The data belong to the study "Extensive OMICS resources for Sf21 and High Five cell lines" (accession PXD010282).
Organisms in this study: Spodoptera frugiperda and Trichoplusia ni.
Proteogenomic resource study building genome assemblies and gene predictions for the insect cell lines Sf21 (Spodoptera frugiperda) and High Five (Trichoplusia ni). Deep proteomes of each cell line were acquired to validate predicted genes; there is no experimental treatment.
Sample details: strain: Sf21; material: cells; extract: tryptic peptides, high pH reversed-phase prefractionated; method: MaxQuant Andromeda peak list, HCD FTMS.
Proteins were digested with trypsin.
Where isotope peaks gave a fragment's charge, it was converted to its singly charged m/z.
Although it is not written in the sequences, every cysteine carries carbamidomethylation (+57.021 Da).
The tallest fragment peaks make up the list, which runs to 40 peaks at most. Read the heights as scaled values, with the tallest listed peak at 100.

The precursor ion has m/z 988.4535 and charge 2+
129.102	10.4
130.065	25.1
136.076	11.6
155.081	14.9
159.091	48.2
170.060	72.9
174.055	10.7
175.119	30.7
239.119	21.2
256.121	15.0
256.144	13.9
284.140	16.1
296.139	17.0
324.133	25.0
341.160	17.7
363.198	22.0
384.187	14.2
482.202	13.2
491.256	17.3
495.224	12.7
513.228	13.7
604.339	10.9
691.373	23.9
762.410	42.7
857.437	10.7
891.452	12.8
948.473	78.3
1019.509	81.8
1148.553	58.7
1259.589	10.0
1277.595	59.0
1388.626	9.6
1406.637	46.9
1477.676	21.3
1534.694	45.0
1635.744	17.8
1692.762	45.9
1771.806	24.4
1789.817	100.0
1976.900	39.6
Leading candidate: WPGTGAEEEAGEASLQSTR 99%
Modified residues: none; Elemental formula: C82H126N24O33; Monoisotopic mass: 1974.8919 Da; Mass error: +0.3 ppm; Share of listed intensity explained: 76%; Precursor neutral mass: 1974.892 Da
Fragment annotation:
mz,ion
175.12,y1
363.20,y3
491.26,y4
604.34,y5
691.37,y6
762.41,y7
891.45,y8
948.47,y9
1019.51,y10
1148.55,y11
1277.60,y12
1406.64,y13
1477.68,y14
1534.69,y15
1635.74,y16
1692.76,y17
1789.82,y18
284.14,b2
341.16,b3
1259.59,y12-H2O
1388.63,y13-H2O
1771.81,y18-H2O
256.14,a2
155.08,internal PG
384.19,internal PGTGA
513.23,internal PGTGAE
159.09,Imm-W